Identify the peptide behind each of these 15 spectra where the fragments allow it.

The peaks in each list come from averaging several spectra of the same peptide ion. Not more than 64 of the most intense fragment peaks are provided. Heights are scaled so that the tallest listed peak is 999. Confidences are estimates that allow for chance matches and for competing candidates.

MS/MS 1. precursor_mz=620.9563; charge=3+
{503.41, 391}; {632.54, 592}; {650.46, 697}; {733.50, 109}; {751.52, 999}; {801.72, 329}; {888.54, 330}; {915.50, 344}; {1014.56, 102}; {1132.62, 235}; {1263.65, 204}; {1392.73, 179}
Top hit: GSPNIEMDEHTFLTNR
Confidence in the match: 0.90
Also possible: none
Mods: none | Formula: C78H121N23O28S | Order taken from the database: G1-I5, D8-E9, L13-R16
Assigned peaks: 751.52: y6; 650.46: y5; 632.54: y10^2+; 503.41: y4; 888.54: y7; 1132.62: y9; 1263.65: y10; 1392.73: y11; 733.50: y6-18

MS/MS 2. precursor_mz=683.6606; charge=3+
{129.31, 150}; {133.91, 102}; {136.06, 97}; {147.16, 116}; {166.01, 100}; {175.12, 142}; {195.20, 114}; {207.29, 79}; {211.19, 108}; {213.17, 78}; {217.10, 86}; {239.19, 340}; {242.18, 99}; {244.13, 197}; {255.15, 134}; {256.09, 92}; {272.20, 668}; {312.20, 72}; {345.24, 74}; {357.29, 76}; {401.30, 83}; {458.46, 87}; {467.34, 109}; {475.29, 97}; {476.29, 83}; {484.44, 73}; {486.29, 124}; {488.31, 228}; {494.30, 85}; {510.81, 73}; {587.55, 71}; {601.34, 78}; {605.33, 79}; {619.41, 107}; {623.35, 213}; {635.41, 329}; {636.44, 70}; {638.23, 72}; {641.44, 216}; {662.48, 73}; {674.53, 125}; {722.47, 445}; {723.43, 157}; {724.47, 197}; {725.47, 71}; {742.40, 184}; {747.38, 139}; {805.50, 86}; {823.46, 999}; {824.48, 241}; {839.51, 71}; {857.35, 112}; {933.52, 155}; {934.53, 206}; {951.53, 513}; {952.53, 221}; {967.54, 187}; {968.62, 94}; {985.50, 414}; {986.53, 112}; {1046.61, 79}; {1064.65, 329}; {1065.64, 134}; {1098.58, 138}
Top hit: HTPGTFTN(deam)QLQTSFSEPR
Confidence in the match: 0.85
Also possible: HTPGTFTNQ(deam)LQTSFSEPR (0.10)
Too few site-determining ions to place the modification firmly.
Mods: deamidation on N8 | Formula: C89H133N25O31 | Order taken from the database: H1-T2, P3-T5, N8-Q9
Assigned peaks, assuming the first: 823.46: y7; 272.20: y2; 951.53: y8; 722.47: y6; 985.50: b9; 239.19: b2; 635.41: y5; 1064.65: y9; 824.48: y7 M+1; 488.31: y4; 952.53: y8 M+1; 641.44: b6; 623.35: b6-18; 934.53: y8-17; 724.47: b7-18; 967.54: b9-18; 742.40: b7; 723.43: y6 M+1; 933.52: y8-18; 175.12: y1; 1098.58: b10; 1065.64: y9 M+1; 857.35: b8 or y15^2+; 986.53: b9 M+1; 211.19: a2; 968.62: b9-18 M+1; 805.50: y7-18; 494.30: b5; 401.30: y3; 1046.61: y9-18; 484.44: b9-18^2+; 839.51: b8-18; 725.47: b7-18 M+1; 636.44: y5 M+1

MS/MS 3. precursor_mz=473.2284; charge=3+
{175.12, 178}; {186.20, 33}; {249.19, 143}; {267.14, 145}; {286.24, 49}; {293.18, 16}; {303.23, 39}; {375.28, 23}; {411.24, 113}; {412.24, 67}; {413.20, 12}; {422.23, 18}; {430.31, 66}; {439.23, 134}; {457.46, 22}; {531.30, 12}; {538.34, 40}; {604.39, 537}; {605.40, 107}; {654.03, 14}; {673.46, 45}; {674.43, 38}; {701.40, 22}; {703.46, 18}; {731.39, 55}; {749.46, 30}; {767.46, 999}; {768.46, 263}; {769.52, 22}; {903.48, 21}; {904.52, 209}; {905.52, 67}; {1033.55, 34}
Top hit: IVGNEHYETAQ(deam)R
Confidence in the match: 0.60
Also possible: IVGN(deam)EHYETAQR (0.30)
Too few site-determining ions to place the modification firmly.
Species: Zea mays
Assigned peaks, assuming the first: 175.12: y1; 605.40: y5; 286.24: y2-18; 303.23: y5^2+; 375.28: y3

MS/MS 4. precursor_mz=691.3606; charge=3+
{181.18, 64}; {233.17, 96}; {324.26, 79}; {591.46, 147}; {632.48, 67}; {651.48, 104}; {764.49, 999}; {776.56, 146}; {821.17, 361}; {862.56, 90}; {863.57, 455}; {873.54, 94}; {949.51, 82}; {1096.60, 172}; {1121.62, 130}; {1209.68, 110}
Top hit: FGQVAVAHN(deam)GNLVNYQALR
Confidence in the match: 0.70
Also possible: FGQVAVAHNGN(deam)LVNYQALR (0.15)
Too few site-determining ions to place the modification firmly.
Assigned peaks, assuming the first: 764.49: y6; 863.57: y7; 821.17: y15^2+; 1096.60: b11; 776.56: y14-18^2+; 1209.68: b12; 949.51: b18^2+

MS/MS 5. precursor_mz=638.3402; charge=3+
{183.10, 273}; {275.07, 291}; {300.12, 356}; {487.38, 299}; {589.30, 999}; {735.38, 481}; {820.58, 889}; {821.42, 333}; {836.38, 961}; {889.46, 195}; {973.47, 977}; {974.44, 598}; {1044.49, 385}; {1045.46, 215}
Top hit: IC(cam)IIGSGPAAHTAAIYAAR
Confidence in the match: 0.90
Also possible: none
Mods: carbamidomethylation on C2 | Formula: C84H137N25O24S | Order taken from the database: I1-C2, I3-A9, A13-R19
Assigned peaks: 973.47: y9; 836.38: y8; 820.58: y17^2+; 974.44: y9 M+1; 735.38: y7; 1044.49: y10; 300.12: y3-17; 487.38: y9^2+; 1045.46: y10 M+1

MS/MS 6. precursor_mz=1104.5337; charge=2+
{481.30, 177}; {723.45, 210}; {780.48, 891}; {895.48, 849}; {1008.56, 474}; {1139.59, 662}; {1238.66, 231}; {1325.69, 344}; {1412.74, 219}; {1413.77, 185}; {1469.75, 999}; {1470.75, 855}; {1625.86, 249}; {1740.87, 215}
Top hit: GLAGGLNGVGSSVMIDGGEFDGAK
Confidence in the match: 0.90
Also possible: none
Mods: none | Formula: C93H150N26O34S | Order taken from the database: G1-N7, G8-V9, G18-K24
Assigned peaks: 1469.75: y15; 780.48: y8; 1470.75: y15 M+1; 895.48: y9; 1139.59: y11; 1008.56: y10; 1325.69: y13; 1625.86: y17; 1238.66: y12; 1412.74: y14; 723.45: y7; 1413.77: y14 M+1

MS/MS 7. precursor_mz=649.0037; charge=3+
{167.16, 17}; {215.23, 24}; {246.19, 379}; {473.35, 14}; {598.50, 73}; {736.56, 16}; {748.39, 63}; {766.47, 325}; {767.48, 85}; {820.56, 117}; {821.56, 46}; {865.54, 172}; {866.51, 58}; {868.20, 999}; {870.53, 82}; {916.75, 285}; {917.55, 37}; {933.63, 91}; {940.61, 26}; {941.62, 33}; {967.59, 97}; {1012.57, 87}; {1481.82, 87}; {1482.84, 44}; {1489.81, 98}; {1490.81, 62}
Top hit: IPPRPPGFAFVEFEDAR
Confidence in the match: 0.90
Also possible: none
Mods: none | Formula: C92H133N23O24 | Order taken from the database: P3-R4, P5-A9, E12-D15, A16-R17
Assigned peaks: 868.20: y15^2+; 246.19: y2; 766.47: y6; 916.75: y16^2+; 865.54: y7; 933.63: b9; 1012.57: y8; 1481.82: y13; 767.48: y6 M+1; 748.39: y6-18; 866.51: y7 M+1; 1482.84: y13 M+1

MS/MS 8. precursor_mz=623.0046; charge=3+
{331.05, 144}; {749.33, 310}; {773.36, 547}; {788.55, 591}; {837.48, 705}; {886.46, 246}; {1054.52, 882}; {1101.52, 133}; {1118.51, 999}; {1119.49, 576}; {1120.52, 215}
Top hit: KYTEVKPALTNM(ox)VSAAK
Confidence in the match: 0.60
Also possible: none
Assigned peaks: 1118.51: y11; 837.48: y8; 788.55: y15^2+; 1119.49: y11 M+1; 749.33: b6; 1101.52: y11-17

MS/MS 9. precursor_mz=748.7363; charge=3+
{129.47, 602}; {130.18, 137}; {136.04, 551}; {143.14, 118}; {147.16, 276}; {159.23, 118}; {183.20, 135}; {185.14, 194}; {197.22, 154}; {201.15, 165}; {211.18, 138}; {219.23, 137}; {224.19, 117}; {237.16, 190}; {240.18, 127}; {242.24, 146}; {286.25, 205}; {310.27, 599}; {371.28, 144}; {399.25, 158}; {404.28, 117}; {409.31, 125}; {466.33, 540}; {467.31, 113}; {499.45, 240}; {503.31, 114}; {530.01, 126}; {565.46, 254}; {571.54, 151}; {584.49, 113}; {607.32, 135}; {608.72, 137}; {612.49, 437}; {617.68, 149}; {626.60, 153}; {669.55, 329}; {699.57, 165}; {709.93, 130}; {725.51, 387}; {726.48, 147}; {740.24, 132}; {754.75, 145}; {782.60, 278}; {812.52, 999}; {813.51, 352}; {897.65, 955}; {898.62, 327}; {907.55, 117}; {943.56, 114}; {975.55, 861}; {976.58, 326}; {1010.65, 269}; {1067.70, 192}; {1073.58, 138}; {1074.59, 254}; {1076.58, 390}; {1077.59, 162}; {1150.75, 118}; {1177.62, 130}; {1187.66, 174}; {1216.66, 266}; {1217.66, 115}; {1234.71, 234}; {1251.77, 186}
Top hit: KLGTVIGIDLGTTYSC(cam)VGVYK
Confidence in the match: 0.99
Also possible: none
Mods: carbamidomethylation on C16 | Formula: C101H166N24O31S | Order taken from the database: K1-L2, G3-V5
Assigned peaks: 812.52: y7; 897.65: b9; 975.55: y8; 310.27: y2; 136.04: Imm-Y; 466.33: y4; 612.49: b6; 1076.58: y9; 725.51: y6; 813.51: y7 M+1; 669.55: b7; 898.62: b9 M+1; 976.58: y8 M+1; 782.60: b8; 147.16: y1; 1010.65: b10; 1216.66: y11-18; 565.46: y5; 499.45: b5; 1234.71: y11; 1067.70: b11; 1251.77: b13-18; 1077.59: y9 M+1; 626.60: b13-18^2+; 726.48: y6 M+1; 242.24: b2; 130.18: y1-17; 1177.62: y10; 409.31: y3; 1150.75: b12-18; 1217.66: y11-18 M+1; 467.31: y4 M+1; 584.49: a6

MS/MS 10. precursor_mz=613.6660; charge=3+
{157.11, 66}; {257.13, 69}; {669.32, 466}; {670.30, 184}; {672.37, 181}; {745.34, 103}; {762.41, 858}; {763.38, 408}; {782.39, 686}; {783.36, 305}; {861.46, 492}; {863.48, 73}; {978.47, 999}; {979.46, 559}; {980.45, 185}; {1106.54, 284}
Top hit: KGAISASFVPVLC(cam)GSAFK
Confidence in the match: 0.90
Also possible: none
Mods: carbamidomethylation on C13 | Formula: C84H135N21O23S | Order taken from the database: K1-A3, I4-F8, P10-V11, C13-K18
Assigned peaks: 978.47: y9; 762.41: b8; 782.39: y7; 979.46: y9 M+1; 861.46: b9; 669.32: y6; 763.38: b8 M+1; 783.36: y7 M+1; 670.30: y6 M+1; 745.34: b8-17; 863.48: y8-18; 257.13: b3

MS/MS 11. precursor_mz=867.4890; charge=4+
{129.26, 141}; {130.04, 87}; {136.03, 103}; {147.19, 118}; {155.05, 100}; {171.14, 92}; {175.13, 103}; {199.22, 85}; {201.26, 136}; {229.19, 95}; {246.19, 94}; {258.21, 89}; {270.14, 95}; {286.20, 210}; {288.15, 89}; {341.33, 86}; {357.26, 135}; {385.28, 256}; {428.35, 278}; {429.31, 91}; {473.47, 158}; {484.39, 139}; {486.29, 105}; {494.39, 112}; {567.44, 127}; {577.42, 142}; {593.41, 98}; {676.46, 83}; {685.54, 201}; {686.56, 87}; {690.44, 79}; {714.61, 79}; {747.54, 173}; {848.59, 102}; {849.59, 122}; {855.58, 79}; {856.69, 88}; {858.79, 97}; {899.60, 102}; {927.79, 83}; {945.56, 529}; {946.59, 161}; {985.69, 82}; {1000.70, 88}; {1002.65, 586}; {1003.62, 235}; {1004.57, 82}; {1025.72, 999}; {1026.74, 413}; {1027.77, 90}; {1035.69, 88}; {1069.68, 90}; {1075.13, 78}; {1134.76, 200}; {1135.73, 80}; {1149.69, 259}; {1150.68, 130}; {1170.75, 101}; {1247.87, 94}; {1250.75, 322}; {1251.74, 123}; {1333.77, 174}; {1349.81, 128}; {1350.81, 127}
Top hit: IGGIGTVPVGRVETGVIKPGMVVTFGPTGLTTEVK
Confidence in the match: 0.90
Also possible: none
Mods: none | Formula: C156H264N40O46S | Species: Zea mays | Order taken from the database: I1-G2, G3-I4, G5-V22, T31-E33
Assigned peaks: 1002.65: y10; 945.56: y9; 1250.75: y12; 1149.69: y11; 1003.62: y10 M+1; 747.54: y7; 946.59: y9 M+1; 473.47: y9^2+; 577.42: y5; 357.26: y3-18; 1150.68: y11 M+1; 1349.81: y13; 1350.81: y13 M+1; 1251.74: y12 M+1; 147.19: y1; 848.59: y8; 229.19: y2-17; 246.19: y2; 171.14: b2; 341.33: b4; 690.44: y6

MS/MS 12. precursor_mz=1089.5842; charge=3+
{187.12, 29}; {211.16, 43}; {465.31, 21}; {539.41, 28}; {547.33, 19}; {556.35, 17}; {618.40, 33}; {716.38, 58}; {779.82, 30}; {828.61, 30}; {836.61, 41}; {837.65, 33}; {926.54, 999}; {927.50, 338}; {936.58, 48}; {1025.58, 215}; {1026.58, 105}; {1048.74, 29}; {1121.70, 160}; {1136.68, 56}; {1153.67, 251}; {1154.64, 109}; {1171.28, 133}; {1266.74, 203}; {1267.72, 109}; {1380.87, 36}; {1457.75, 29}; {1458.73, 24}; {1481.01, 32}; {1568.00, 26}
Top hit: GGLVHPHTSVEDLDELSTLLQVPLVAGTVNR
Confidence in the match: 0.90
Also possible: none
Mods: none | Formula: C143H236N40O47 | Order taken from the database: G1-D14, E15-L16, S17-L19, P23-L24, V25-R31
Assigned peaks: 926.54: y9; 927.50: y9 M+1; 1153.67: y11; 1025.58: y10; 1266.74: y12; 1121.70: b21^2+; 1171.28: b22^2+; 1267.72: y12 M+1; 1154.64: y11 M+1; 1026.58: y10 M+1; 716.38: y7; 1136.68: y11-17; 1380.87: b27-18^2+; 1457.75: b14; 1048.74: b20-18^2+; 1568.00: y15; 1458.73: b14 M+1

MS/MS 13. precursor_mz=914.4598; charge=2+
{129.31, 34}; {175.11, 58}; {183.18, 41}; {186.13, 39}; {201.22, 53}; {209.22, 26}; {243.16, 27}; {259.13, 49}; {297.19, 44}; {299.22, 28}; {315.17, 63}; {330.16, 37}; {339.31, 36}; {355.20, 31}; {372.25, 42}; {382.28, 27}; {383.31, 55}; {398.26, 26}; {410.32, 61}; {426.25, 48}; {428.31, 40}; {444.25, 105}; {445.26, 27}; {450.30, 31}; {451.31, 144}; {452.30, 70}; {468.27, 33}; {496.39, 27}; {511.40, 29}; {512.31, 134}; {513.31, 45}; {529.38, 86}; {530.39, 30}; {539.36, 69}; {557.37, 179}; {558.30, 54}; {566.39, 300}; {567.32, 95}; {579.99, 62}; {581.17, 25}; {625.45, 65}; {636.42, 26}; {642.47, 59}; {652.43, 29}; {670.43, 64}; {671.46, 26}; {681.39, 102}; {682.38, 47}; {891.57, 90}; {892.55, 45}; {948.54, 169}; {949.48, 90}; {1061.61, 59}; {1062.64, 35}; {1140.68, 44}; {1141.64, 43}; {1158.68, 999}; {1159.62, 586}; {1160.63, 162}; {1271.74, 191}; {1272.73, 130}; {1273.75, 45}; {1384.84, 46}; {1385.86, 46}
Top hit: GGAEEILPLGPLN(deam)DFER
Confidence in the match: 0.99
Also possible: none
Mods: deamidation on N13 | Formula: C81H126N20O28 | Order taken from the database: G1-A3, P11-L12, F15-E16
Assigned peaks: 1158.68: y10; 1159.62: y10 M+1; 566.39: y4; 1271.74: y11; 557.37: b6; 948.54: y8; 451.31: y3; 1272.73: y11 M+1; 444.25: b5; 681.39: y5; 567.32: y4 M+1; 891.57: y7; 949.48: y8 M+1; 529.38: a6; 539.36: b6-18; 670.43: b7; 315.17: b4; 579.99: y10^2+; 1061.61: y9; 642.47: a7; 175.11: y1; 558.30: b6 M+1; 426.25: b5-18; 682.38: y5 M+1; 1384.84: y12; 1385.86: y12 M+1; 892.55: y7 M+1; 297.19: b4-18; 1140.68: y10-18; 186.13: b3; 1062.64: y9 M+1; 652.43: b7-18; 445.26: b5 M+1; 671.46: b7 M+1; 636.42: y11^2+

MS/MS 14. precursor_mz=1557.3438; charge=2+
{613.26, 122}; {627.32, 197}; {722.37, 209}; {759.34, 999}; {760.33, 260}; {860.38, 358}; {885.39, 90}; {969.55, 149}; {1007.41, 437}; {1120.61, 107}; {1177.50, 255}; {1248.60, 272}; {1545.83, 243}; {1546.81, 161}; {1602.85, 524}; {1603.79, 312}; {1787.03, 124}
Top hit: IIDLATLTGAC(cam)VVALGPSIAGIFTPSDELAK
Confidence in the match: 0.90
Also possible: none
Mods: carbamidomethylation on C11 | Formula: C140H233N33O44S | Order taken from the database: I1-T6, L7-A10, C11-V13, A14-L15, P17-I19, P25-K31
Assigned peaks: 759.34: y7; 1602.85: y16; 1007.41: y9; 860.38: y8; 1603.79: y16 M+1; 1248.60: y12; 760.33: y7 M+1; 1177.50: y11; 1545.83: y15; 722.37: b7-18; 627.32: b6; 1546.81: y15 M+1; 969.55: b10; 1787.03: y18; 1120.61: y10; 885.39: y18-18^2+ or y18-17^2+

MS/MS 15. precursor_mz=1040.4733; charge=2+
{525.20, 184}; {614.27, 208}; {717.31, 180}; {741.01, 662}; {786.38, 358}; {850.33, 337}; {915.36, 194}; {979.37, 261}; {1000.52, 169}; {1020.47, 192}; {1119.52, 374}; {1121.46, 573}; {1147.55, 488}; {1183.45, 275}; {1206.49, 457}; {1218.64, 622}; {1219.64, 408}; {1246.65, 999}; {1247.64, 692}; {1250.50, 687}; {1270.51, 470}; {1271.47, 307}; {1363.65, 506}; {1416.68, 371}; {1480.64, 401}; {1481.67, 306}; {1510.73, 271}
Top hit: FDGSYFIETEDGTSGLDVK
Confidence in the match: 0.90
Also possible: none
Mods: none | Formula: C92H134N20O35 | Order taken from the database: F1-Y5, E10-K19
Assigned peaks: 1250.50: y12; 1121.46: y11; 1363.65: y13; 1510.73: y14; 1020.47: y10; 717.31: b6

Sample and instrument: Species of origin: Zea mays. Fragmentation type: HCD. MS2 resolution: low (0.5 m/z tolerance).